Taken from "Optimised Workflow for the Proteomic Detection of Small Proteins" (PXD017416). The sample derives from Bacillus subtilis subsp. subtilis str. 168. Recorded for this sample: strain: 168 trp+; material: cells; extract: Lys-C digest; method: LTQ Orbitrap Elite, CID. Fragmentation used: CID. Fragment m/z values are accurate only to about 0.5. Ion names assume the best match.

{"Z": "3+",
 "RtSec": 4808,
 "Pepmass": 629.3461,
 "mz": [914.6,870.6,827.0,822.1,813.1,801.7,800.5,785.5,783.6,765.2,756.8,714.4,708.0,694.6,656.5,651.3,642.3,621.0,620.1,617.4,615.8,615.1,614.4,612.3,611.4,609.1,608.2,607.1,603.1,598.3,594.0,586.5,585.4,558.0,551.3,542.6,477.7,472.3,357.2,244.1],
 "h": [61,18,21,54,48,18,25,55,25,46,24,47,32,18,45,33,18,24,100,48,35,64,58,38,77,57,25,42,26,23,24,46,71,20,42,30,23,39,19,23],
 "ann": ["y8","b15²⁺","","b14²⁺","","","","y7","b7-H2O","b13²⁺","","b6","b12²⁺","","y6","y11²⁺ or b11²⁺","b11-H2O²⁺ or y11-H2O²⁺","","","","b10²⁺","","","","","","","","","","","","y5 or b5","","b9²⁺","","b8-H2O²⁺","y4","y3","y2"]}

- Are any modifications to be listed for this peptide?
  Yes, report carbamylation on K8.

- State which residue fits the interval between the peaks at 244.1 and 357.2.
  A residue mass of 113.1, that of leucine or isoleucine (L/I), matches the observed gap of 113.1.

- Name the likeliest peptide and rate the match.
  RTLLTESK[+43.0058]EEAIDLPK
Confidence in the match: 0.85

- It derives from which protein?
  Phosphoglucomutase (pgcA, P18159), residues 503 to 518.

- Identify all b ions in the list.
  b6, b9, b10, b12, b13, b14 and b15.